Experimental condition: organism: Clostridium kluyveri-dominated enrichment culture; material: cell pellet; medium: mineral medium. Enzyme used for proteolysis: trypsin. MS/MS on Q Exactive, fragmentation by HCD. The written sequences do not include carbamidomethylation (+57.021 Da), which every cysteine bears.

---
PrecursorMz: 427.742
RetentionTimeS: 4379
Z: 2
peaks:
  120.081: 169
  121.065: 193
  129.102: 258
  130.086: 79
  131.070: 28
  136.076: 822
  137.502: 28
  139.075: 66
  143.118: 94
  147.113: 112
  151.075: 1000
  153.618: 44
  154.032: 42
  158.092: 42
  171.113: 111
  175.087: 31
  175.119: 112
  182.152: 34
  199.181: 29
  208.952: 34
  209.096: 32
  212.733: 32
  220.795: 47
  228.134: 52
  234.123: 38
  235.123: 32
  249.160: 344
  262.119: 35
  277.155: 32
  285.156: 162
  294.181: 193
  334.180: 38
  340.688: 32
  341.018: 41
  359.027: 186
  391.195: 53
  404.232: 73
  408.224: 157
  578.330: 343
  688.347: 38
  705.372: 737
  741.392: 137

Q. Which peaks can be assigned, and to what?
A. 147.113 is y1; 294.181 is y2; 408.224 is y3; 578.330 is y5; 741.392 is y6; 277.155 is b2; 334.180 is b3; 129.102 is y1-H2O; 130.086 is y1-NH3; 391.195 is y3-NH3; 249.160 is a2; 143.118 is int(GL-CO); 171.113 is int(GL); 228.134 is int(LN); 234.123 is int(NF-CO); 262.119 is int(NF); 285.156 is int(GLN); 120.081 is immonium F; 136.076 is immonium Y

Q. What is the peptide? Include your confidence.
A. LYGLNFK - 0.99